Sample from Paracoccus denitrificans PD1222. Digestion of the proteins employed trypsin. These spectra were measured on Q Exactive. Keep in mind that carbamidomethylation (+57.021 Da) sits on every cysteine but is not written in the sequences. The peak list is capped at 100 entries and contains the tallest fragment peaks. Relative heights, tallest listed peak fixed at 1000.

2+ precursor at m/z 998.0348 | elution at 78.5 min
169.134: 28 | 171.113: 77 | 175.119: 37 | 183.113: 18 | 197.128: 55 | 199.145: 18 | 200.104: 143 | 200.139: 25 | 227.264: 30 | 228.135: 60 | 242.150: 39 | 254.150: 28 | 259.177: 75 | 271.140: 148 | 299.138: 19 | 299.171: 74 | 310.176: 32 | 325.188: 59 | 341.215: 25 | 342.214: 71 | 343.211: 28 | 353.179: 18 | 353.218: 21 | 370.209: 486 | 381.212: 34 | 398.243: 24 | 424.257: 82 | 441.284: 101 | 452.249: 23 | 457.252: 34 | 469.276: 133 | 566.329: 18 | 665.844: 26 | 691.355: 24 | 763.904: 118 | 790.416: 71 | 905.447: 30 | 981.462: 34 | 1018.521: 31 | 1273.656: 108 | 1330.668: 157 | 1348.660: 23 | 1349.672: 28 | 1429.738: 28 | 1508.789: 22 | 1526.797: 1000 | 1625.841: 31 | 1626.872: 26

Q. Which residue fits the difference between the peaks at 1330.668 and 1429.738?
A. The gap is 99.070, which matches valine (V), residue mass 99.068.

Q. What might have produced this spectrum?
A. VAAQVPVGPGTLDVAYNPAR (0.99)

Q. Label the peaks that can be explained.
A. y1 at 175.119, y3 at 343.211, y4 at 457.252, y6 at 691.355, y7 at 790.416, y8 at 905.447, y9 at 1018.521, y12 at 1273.656, y13 at 1330.668, y13(2+) at 665.844, y14 at 1429.738, y15 at 1526.797, y15(2+) at 763.904, y16 at 1625.841, b2 at 171.113, b3 at 242.150, b4 at 370.209, b5 at 469.276, b6 at 566.329, y15-H2O at 1508.789, b4-NH3 at 353.179, b5-NH3 at 452.249, a4 at 342.214, a5 at 441.284, internal VP-CO at 169.134, internal VP at 197.128, internal AQ at 200.104, internal QV-CO at 200.139, internal QV at 228.135, internal PVG at 254.150, internal AAQ at 271.140, internal AQV at 299.171, internal QVP at 325.188, internal VPVG at 353.218, internal QVPV at 424.257

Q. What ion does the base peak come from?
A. m/z 1526.797 is identified as y15, representing the last 15 residues (PVGPGTLDVAYNPAR), charge 1+.

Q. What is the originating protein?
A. Uncharacterized protein (Pden_5134, A1BCF0), residues 280 to 299.

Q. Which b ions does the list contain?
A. b2, b3, b4, b5 and b6.

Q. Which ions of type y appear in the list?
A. y1, y3, y4, y6, y7, y8, y9, y12, y13, y14, y15 and y16.